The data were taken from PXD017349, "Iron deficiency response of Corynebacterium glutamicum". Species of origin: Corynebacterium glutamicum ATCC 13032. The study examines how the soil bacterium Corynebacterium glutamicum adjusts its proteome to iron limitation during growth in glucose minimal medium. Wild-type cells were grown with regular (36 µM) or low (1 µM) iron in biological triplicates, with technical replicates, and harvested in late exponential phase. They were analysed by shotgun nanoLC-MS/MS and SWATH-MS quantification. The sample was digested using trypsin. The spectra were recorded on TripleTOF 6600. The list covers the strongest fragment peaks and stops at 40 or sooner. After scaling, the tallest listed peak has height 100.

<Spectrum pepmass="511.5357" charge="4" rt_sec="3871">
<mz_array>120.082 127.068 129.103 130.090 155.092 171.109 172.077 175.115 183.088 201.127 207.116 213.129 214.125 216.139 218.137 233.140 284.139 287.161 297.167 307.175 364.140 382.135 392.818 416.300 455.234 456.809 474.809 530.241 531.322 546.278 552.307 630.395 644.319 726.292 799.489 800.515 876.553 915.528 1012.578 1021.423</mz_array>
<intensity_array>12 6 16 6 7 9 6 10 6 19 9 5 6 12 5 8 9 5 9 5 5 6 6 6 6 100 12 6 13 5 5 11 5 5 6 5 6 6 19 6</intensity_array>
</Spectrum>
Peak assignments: {"y3": 416.30, "y4": 531.32, "y5": 630.40, "y8": 915.53, "y9": 1012.58, "immonium F": 120.08}
Putative peptide: LGNEAFLSKAPDAVVDKIR
Certainty: probable
Modifications: none; Calculated monoisotopic mass: 2042.1160 Da; Precursor mass error: -1.1 ppm; Intensity explained: 16%; Bonds covered: 5 of 18; Taxon: Corynebacterium glutamicum; Neutral mass: 2042.114 Da; Stretches of unproven order: L1-A10, D12-V14, K17-R19